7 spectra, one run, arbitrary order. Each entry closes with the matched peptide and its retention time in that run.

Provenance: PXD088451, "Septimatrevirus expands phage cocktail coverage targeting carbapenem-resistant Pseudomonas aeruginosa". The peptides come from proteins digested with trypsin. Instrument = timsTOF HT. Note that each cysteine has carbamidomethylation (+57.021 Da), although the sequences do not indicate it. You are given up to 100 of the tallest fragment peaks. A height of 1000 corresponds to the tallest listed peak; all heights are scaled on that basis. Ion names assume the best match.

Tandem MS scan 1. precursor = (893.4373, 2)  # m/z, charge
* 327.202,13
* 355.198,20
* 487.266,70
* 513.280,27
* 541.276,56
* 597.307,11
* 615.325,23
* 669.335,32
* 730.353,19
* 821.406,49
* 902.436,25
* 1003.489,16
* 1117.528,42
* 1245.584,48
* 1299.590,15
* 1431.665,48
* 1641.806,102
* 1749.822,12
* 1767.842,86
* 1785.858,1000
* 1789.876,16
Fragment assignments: 1785.858 precursor+, 1641.806 y14+, 487.266 y4+, 541.276 b5+, 821.406 y14++, 1431.665 y12+, 1245.584 y11+, 1117.528 y10+, 669.335 b6+, 513.280 a5+, 902.436 y8+, 615.325 y5+, 355.198 b4+, 730.353 y6+, 1003.489 y9+, 1299.590 b12+, 327.202 a4+
Best candidate: SGPLWQNTTADQPGWK (prob. 0.99)
Retention time: 61.9 min

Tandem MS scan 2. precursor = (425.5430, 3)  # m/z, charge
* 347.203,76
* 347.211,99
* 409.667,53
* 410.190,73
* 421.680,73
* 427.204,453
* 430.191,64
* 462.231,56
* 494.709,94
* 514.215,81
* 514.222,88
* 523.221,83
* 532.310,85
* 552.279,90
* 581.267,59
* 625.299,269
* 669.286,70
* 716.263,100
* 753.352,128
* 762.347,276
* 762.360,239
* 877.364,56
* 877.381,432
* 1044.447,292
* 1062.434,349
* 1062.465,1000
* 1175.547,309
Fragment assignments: 1062.465 y9+, 877.381 y7+, 1175.547 y10+, 1044.447 y9-H2O+, 762.347 y6+, 625.299 y5+, 494.709 y8-NH3++, 523.221 y9-NH3++, 347.203 y3+, 430.191 y7-H2O++, 462.231 y4+
Best candidate: VIGQDHYDTAR (prob. 0.99)
Retention time: 28.1 min

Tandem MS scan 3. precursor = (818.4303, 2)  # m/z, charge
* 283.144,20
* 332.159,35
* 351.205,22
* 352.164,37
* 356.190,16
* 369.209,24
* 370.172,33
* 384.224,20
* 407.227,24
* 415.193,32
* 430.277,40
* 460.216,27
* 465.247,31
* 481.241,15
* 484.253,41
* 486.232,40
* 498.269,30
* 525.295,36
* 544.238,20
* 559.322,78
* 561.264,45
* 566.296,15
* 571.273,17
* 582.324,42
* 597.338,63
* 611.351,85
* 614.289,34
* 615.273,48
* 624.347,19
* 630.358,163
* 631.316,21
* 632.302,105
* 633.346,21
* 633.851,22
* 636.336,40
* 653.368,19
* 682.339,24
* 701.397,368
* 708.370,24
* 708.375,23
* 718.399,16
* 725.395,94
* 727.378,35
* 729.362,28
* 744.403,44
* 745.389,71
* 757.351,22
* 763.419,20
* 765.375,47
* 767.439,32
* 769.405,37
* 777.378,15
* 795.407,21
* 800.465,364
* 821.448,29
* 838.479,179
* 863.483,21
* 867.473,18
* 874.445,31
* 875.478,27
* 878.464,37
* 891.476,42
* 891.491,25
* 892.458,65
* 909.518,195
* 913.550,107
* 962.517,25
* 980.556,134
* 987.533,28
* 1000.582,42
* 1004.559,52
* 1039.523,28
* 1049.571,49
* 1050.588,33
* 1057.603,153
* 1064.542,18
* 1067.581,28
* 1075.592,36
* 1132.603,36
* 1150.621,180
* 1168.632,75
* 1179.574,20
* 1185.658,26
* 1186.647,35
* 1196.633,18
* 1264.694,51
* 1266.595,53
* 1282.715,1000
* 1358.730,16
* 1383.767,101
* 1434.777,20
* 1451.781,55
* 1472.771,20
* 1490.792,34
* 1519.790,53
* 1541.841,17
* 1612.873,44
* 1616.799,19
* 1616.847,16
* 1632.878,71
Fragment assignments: 632.302 y6+, 745.389 y7+, 892.458 y8+, 597.338 b5+, 1004.559 b8+, 615.273 y6-NH3+, 561.264 y5+, 744.403 b6+, 891.476 b7+, 484.253 b4+, 1075.592 b9+, 332.159 y3+, 727.378 b6-NH3+, 614.289 y6-H2O+, 874.445 b7-NH3+, 1039.523 y9+, 987.533 b8-NH3+, 460.216 y4+, 863.483 a7+, 1472.771 b13-NH3+, 544.238 y5-NH3+
Best candidate: IQNQLFFIATQNAQ (prob. 0.99)
Retention time: 82.6 min

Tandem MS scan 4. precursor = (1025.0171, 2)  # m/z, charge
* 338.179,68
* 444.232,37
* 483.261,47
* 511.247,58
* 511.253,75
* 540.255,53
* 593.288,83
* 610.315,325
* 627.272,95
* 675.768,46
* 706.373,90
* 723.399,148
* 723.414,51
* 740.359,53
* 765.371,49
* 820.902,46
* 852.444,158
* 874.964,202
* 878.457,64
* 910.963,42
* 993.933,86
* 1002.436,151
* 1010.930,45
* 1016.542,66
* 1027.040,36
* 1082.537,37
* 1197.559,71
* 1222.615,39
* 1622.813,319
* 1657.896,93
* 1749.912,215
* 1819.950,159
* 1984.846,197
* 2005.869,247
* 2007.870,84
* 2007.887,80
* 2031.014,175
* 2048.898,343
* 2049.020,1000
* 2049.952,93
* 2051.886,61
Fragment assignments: 610.315 b6+, 874.964 y16++, 1819.950 y17+, 852.444 b8+, 723.399 b7+, 627.272 y5+, 706.373 b7-NH3+, 593.288 b6-NH3+, 511.253 b5+, 1197.559 y11+, 338.179 y2+, 740.359 y6+, 1222.615 b12+, 1082.537 y10+
Best candidate: DNAPLVLEN(deam)GVVSLSSDYR (prob. 0.95)
Retention time: 78.6 min

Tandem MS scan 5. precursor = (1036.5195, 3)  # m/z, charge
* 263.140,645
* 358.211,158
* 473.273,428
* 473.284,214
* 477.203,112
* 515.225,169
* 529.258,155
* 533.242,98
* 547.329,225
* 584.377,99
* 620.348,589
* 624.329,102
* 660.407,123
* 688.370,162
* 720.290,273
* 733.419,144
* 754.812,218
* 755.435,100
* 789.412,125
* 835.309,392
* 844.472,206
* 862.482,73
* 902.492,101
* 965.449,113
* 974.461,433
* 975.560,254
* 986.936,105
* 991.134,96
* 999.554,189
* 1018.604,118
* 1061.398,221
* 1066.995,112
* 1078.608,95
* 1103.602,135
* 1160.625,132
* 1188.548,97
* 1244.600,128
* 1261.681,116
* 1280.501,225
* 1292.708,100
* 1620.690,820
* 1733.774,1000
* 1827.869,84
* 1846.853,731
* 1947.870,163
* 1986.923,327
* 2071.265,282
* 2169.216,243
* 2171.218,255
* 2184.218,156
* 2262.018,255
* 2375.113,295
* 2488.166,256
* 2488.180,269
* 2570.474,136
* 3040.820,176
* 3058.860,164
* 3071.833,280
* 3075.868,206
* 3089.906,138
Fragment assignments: 1733.774 b16+, 1620.690 b15+, 1846.853 b17+, 263.140 y2+, 620.348 y5+, 473.273 y4+, 835.309 b7+, 1986.923 b19-H2O+, 2375.113 b23+, 720.290 b6+, 2488.180 b24+, 2262.018 b22+, 975.560 y8+, 1061.398 b9+, 1947.870 b18+, 358.211 y3-H2O+, 733.419 y6+, 1103.602 y10+, 1160.625 y11+, 1261.681 y12+, 477.203 b4+
Best candidate: YTDPDQDPEAFGGNILITGGAELLFPLPF (prob. 0.99)
Retention time: 105.3 min

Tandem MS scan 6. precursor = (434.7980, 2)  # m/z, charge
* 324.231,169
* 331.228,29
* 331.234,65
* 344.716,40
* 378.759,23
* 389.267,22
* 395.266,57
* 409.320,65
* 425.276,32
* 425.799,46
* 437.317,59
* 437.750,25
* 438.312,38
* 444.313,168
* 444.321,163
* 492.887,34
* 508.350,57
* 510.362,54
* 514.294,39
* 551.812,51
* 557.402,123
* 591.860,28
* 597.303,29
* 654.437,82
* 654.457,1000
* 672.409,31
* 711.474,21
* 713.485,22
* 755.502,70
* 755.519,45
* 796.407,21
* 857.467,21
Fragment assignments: 654.457 y6+, 324.231 internal PII, 444.321 y4+, 557.402 y5+, 755.502 y7+, 331.234 y3+, 508.350 internal PIILA, 425.276 b4+
Best candidate: ITPIILAK (prob. 0.99)
Retention time: 60.0 min

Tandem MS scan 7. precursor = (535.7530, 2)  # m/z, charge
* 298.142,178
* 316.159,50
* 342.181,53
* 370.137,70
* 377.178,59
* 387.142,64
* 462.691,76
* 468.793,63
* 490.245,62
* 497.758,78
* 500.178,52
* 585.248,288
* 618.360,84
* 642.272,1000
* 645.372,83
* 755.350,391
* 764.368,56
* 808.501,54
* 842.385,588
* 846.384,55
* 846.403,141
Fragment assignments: 642.272 y5+, 842.385 y7+, 755.350 y6+, 585.248 y4+, 298.142 b3-H2O+
Best candidate: DLSLGYSCR (prob. 0.99)
Retention time: 49.4 min